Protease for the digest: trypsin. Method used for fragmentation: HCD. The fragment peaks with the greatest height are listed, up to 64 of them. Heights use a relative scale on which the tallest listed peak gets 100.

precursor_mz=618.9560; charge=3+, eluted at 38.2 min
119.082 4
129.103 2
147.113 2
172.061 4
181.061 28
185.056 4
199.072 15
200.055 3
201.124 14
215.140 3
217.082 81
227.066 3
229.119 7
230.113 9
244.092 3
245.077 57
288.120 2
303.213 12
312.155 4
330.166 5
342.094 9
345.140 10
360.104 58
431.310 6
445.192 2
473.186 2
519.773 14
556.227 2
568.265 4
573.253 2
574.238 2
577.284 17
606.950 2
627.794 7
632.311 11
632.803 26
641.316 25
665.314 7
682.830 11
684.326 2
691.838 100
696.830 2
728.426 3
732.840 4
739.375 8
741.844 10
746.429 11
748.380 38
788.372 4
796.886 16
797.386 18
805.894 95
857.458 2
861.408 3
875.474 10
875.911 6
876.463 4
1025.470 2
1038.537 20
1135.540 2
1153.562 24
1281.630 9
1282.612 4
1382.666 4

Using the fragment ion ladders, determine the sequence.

Precursor m/z = 618.9560, charge = 3+, neutral mass = 1853.846 Da.

y ions, from the C-terminus, starting at water plus a proton (19.018):
y1 147.113: +128.095 = K
y2 303.213: +156.100 = R
y3 431.310: +128.097 = K
y5 746.429: +315.119 = maybe E + W; order not shown
y6 875.474: +129.045 = E
y7 1038.537: +163.063 = Y
y8 1153.562: +115.025 = D
y9 1281.630: +128.068 = Q
y10 1382.666: +101.036 = T
From the last y ion to the intact peptide (MH+): 472.19 = residues left unassigned

b ions, from the N-terminus, starting at a proton (1.007):
b2 245.077: +244.070 = maybe D + E, or M(+15.99) + P; order not shown
b3 360.104: +115.027 = D
b4 473.186: +113.082 = L/I
b5 574.238: +101.052 = T

Result: [244.070 Da]DLTQDYE[315.119 Da]KRK, incomplete where a mass is shown. L is written for L/I.

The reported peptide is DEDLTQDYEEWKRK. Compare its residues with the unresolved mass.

244.070: DE, 244.070 by calculation
315.119: EW, 315.122 by calculation
Whole peptide: calculated 1853.843 Da, measured 1853.846.

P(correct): 0.99
Explained peaks:
  129.103 y1-H2O
  147.113 y1
  201.124 internal-DL-CO
  215.140 internal-LT
  217.082 a2
  227.066 b2-H2O
  229.119 internal-DL
  230.113 internal-TQ
  244.092 internal-QD
  245.077 b2
  303.213 y2
  312.155 internal-DLT-H2O
  330.166 internal-DLT
  342.094 b3-H2O
  345.140 internal-TQD
  360.104 b3
  431.310 y3
  445.192 a4
  473.186 b4
  519.773 y7++
  556.227 b5-H2O
  574.238 b5
  577.284 y8++
  632.311 y9-H2O++
  632.803 y9-NH3++
  641.316 y9++
  682.830 y10-H2O++
  691.838 y10++
  728.426 y5-H2O
  739.375 y11-H2O++
  746.429 y5
  748.380 y11++
  796.886 y12-H2O++
  797.386 y12-NH3++
  805.894 y12++
  857.458 y6-H2O
  861.408 y13-H2O++
  875.474 y6
  1038.537 y7
  1153.562 y8
  1281.630 y9
  1382.666 y10